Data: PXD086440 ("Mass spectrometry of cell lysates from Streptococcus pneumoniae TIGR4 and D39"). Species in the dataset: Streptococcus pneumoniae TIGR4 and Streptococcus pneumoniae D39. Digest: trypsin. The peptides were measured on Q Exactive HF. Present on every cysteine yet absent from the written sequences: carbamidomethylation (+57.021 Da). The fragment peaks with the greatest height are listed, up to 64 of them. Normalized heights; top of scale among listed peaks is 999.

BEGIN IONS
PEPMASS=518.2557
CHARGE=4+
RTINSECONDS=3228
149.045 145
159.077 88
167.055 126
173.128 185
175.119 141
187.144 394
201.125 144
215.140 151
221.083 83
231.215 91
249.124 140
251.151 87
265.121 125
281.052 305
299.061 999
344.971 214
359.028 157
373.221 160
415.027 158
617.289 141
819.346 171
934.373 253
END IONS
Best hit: VSIIHTDEKIDSDDEPTR
Confidence: 90%
Precursor mass error: +1.2 ppm
Share of listed intensity explained: 19%
Cleavages seen: 5 of 17
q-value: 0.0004
Protein match: Phosphate acyltransferase (plsX, Q04N31)
Species: Streptococcus pneumoniae
Precursor neutral mass: 2068.994 Da
Residues the ladder does not order: V1-I10, S12-D13, D14-E15, P16-T17
Fragment annotation:
- 934.373: y8
- 819.346: y7
- 373.221: y3
- 617.289: y5
- 175.119: y1